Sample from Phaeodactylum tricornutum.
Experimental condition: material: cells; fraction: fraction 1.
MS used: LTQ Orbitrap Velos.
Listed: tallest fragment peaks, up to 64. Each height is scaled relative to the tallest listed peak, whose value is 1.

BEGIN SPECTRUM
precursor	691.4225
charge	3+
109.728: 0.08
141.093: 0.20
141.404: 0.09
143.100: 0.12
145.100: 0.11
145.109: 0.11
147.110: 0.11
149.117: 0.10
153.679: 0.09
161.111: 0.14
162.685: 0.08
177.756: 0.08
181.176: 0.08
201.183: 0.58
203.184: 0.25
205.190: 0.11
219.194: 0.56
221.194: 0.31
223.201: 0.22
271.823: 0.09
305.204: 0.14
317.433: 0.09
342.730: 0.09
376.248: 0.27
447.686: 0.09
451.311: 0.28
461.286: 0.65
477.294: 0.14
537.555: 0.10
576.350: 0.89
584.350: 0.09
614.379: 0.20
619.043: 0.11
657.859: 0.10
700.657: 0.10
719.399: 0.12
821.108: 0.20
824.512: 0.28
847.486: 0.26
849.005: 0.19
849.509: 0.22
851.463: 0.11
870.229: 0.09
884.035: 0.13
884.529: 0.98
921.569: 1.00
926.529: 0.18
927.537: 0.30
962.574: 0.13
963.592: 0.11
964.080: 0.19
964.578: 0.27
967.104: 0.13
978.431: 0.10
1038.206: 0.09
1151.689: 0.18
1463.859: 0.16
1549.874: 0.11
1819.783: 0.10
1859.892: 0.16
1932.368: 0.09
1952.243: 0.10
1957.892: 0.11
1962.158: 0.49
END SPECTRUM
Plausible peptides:
* (itraq8)-ATGGAGK(itraq8)PPLYK(itraq8), confident
Calculated mass: 2071.2558 Da
Observed mass: 2071.246 Da
Labelled peaks: 376.248 [b1], 451.311 [y1], 461.286 [y5^2], 477.294 [b2], 576.350 [b7^2], 614.379 [y2], 719.399 [b6], 824.512 [y4], 849.005 [y11^2], 849.509 [y11^2+i], 921.569 [y5], 1151.689 [b7]